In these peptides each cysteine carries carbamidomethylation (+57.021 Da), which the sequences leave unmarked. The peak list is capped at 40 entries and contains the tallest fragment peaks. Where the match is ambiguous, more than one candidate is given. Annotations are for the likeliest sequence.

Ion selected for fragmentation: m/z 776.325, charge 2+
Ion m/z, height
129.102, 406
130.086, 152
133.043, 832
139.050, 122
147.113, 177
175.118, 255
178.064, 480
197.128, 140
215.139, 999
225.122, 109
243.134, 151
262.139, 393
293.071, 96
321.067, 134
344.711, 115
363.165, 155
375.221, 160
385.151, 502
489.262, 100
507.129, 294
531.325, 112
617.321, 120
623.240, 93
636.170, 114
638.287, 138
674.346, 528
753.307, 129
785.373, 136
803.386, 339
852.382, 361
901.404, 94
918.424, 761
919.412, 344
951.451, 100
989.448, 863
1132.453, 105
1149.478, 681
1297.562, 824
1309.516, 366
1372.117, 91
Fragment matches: y1 +K 147.113 | y2 +D 262.139 | y3 +L 375.221 | y4 +N 489.262 | y5 +Q 617.321 | y6 +G 674.346 | y7 +E 803.386 | y8 +D 918.424 | y9 +A 989.448 | y10 +C 1149.478 | y11 +C 1309.516 | b2 +EI 243.134 | y1-H2O 129.102 | y1-NH3 130.086 | y7-H2O 785.373 | y8-NH3 901.404 | y10-NH3 1132.453 | b2-H2O 225.122 | b3-H2O 385.151 | a2 215.139 | int CC-CO 293.071 | int CC 321.067 | int CCAD 507.129 | imm(C(cam)) 133.043
Interpretation: EICCADEGQNLDK, probability 99%
Formula: C60H98N18O26S2 | Bond coverage: 11 of 12 | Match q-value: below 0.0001 | Precursor neutral mass: 1550.635 Da | Order not shown by the fragments: E1-I2

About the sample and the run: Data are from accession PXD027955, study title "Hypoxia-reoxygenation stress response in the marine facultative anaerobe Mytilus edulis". The sample was sourced from Mytilus edulis. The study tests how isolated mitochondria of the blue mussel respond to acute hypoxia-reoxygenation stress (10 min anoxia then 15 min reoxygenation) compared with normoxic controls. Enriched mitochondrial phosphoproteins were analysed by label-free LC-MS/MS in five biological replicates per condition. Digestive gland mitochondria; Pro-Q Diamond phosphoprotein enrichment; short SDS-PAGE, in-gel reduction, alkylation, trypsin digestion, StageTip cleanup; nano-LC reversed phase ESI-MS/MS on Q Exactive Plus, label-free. Experimental condition: material: digestive gland mitochondria; extract: phosphoprotein enrichment; treatment: hypoxia-reoxygenation (10 min anoxia, 15 min reoxygenation). Digest: trypsin.